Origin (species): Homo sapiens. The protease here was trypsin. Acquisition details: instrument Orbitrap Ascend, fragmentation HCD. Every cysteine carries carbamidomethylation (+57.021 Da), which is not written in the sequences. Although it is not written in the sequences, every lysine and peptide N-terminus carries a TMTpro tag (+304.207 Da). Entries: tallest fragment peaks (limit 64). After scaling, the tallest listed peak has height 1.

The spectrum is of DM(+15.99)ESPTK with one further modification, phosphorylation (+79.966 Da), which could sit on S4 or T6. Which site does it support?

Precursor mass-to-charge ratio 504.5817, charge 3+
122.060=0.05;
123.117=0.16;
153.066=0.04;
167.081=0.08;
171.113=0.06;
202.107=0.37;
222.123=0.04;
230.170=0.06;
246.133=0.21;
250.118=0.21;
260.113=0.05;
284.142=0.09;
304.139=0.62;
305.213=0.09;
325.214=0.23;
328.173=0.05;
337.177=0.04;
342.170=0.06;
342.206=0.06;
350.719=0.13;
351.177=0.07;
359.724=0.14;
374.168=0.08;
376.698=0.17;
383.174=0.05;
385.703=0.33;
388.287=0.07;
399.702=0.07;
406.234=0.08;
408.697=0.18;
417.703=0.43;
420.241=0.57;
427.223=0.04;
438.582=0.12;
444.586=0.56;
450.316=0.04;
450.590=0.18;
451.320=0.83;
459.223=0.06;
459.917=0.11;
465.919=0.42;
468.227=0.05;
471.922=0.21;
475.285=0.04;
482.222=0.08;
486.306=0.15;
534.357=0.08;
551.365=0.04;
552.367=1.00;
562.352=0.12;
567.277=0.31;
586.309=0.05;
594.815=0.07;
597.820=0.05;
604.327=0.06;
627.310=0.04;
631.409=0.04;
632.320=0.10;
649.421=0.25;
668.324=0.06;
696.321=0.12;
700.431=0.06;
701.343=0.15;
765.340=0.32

Localized to S4: DM(+15.99)ES(+79.97)PTK. y3^2 at 325.214, y2 at 552.367 and y3 at 649.421 can be matched with the modification on S4, but not with it on T6.

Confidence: 0.99
Interpreted peaks:
y1 451.320
y2 552.367
y3 649.421
y3^2 325.214
b1 420.241
b2 567.277
b3 696.321
y2-18 534.357
y3-18 631.409
y4-98^2 359.724
b3-64 632.320
b4-98 765.340
a3 668.324
prec-98^3 471.922
tag ion 305.213